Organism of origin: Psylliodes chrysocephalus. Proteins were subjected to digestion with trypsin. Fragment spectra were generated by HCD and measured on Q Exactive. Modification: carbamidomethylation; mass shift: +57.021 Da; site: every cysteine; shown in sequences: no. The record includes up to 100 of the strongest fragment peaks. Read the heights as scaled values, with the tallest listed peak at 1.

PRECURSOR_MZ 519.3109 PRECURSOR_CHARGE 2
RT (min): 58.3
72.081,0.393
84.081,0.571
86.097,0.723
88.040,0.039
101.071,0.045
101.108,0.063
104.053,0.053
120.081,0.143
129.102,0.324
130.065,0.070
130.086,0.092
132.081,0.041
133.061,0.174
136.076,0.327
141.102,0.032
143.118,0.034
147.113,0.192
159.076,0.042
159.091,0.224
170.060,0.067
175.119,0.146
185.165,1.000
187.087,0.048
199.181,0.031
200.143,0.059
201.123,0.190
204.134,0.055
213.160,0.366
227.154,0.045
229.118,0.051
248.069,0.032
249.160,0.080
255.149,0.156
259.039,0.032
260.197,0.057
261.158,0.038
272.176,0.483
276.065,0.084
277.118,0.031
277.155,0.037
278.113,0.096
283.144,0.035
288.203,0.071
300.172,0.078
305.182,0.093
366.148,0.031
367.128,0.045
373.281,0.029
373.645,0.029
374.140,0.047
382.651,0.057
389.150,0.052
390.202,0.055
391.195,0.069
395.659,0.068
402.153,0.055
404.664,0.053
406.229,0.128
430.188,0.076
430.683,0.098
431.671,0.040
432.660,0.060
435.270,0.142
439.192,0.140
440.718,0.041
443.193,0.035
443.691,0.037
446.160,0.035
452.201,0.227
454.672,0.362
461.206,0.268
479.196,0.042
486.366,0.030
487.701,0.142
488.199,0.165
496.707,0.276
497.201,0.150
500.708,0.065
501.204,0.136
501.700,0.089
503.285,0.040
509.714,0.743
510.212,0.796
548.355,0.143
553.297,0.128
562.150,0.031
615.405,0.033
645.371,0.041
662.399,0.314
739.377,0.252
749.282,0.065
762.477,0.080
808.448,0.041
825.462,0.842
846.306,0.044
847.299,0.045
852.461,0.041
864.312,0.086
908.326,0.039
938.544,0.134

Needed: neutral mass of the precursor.
1036.607 Da, the result of (m/z minus 1.00728) times 2.

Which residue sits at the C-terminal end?
R, that is, arginine.

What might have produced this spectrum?
VLYNLFLR
Match probability: 99%
Not ruled out: none close

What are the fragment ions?
185.165: a2; 825.462: y6; 86.097: L/I immonium; 72.081: V immonium; 213.160: b2; 136.076: Y immonium; 662.399: y5; 175.119: y1; 548.355: y4; 120.081: F immonium; 435.270: y3; 938.544: y7; 288.203: y2; 391.195: int LYN; 645.371: y5-NH3
Looks chimeric with: WIWFTTGK [z=2] - 147.113: y1; 204.134: y2; 300.172: b2; 305.182: y3; 406.229: y4; 553.297: y5; 739.377: y6; 852.461: y7